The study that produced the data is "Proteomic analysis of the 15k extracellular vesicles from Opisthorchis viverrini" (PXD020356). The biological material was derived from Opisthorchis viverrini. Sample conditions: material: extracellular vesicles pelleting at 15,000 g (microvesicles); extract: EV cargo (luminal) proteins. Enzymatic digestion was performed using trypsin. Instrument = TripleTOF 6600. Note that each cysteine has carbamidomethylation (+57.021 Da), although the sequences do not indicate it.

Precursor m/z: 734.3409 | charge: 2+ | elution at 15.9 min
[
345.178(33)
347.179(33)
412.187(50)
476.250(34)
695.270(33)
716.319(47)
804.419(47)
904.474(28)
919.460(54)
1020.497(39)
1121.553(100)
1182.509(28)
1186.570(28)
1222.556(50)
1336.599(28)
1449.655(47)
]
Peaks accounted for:
476.250 → y4
804.419 → y7
919.460 → y8
1020.497 → y9
1121.553 → y10
Sequences that fit:
1. MNTTTDQSLEATR | probable
Modified residues: none
Elemental formula: C57H98N18O25S
Precursor error: +0.1 ppm
Matched intensity: 40%
Source protein: t-SNARE coiled-coil homology domain-containing protein (T265_06001, A0A074ZTZ7)
Residues: 93-105
Measured neutral mass: 1466.667 Da